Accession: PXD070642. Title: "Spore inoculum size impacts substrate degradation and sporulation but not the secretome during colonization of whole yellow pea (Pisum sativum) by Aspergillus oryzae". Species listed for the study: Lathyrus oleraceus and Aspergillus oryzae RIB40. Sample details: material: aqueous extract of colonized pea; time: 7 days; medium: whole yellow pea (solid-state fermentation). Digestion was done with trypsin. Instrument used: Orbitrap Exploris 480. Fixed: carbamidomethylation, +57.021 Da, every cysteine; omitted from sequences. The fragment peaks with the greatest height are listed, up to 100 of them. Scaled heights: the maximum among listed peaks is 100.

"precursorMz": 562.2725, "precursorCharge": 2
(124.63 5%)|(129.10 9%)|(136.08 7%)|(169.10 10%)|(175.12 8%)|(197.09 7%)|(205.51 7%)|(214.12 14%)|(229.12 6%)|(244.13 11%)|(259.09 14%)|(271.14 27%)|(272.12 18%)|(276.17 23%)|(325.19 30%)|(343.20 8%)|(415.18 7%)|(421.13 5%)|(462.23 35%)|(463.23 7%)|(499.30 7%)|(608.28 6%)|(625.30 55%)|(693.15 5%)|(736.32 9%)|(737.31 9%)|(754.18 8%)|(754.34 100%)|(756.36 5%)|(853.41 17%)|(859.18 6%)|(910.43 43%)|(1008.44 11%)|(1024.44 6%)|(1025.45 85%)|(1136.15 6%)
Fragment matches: 175.12 [y(1)], 276.17 [y(2)], 462.23 [y(4)], 625.30 [y(5)], 754.34 [y(6)], 853.41 [y(7)], 910.43 [y(8)], 214.12 [b(2)], 271.14 [b(3)], 608.28 [y(5)-NH3], 736.32 [y(6)-H2O], 737.31 [y(6)-NH3], 197.09 [b(2)-NH3], 229.12 [int. VE], 136.08 [imm. Y]
ID: VNGVEYGETR
Reliability: 0.99
Alternatives: none found
Modified residues: none
Chemical formula: C47H74N14O18
Precursor mass error: -0.1 ppm
Matched intensity: 58%
Observed mass: 1122.530 Da
Order not fixed by the main ion series: V1-N2, G7-E8